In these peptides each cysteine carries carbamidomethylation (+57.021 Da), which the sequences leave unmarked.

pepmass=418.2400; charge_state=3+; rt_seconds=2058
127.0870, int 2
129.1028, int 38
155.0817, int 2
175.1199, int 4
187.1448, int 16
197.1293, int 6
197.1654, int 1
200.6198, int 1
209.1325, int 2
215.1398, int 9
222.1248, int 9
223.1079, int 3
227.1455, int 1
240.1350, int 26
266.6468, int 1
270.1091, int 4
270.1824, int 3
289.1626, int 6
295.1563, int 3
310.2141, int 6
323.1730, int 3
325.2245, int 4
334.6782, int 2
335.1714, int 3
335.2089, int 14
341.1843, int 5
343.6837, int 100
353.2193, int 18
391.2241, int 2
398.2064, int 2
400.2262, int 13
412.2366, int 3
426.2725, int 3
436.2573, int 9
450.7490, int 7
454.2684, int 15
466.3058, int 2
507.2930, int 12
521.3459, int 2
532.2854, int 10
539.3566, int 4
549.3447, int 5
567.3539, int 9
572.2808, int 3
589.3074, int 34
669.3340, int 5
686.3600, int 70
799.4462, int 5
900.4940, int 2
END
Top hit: (pyro)-QKLTLPGDKNR - 99%
Mods: cyclisation to pyroglutamate on the N-terminus; Calculated monoisotopic mass: 1251.6935 Da; Share of listed intensity explained: 88%; Cleavages seen: 9 of 10; Taxon: Homo sapiens; Precursor neutral mass: 1251.698 Da
Peak identities: 343.6837 [y(6)++] | 686.3600 [y(6)] | 589.3074 [y(5)] | 240.1350 [b(2)] | 353.2193 [b(3)] | 187.1448 [internal LT-CO] | 454.2684 [b(4)] | 335.2089 [b(3)-H2O] | 400.2262 [y(7)++] | 507.2930 [y(9)++] | 532.2854 [y(4)] | 436.2573 [b(4)-H2O] | 222.1248 [b(2)-H2O] | 215.1398 [internal LT] | 567.3539 [b(5)] | 450.7490 [y(8)++] | 289.1626 [y(2)] | 197.1293 [internal LT-H2O] | 799.4462 [y(7)] | 549.3447 [b(5)-H2O] | 669.3340 [y(6)-NH3] | 175.1199 [y(1)] | 539.3566 [a(5)] | 270.1091 [internal PGD] | 325.2245 [a(3)] | 295.1563 [y(5)++] | 223.1079 [b(2)-NH3] | 335.1714 [y(6)-NH3++] | 412.2366 [precursor-H2O+++] | 426.2725 [a(4)] | 572.2808 [y(5)-NH3] | 334.6782 [y(6)-H2O++] | 155.0817 [internal PG] | 398.2064 [internal PGDK] | 209.1325 [y(3)++] | 900.4940 [y(8)] | 127.0870 [internal PG-CO] | 391.2241 [y(7)-H2O++] | 266.6468 [y(4)++] | 200.6198 [y(3)-NH3++]

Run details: The biological material was derived from Homo sapiens. Protease for the digest: trypsin. Fragment ions were generated by HCD.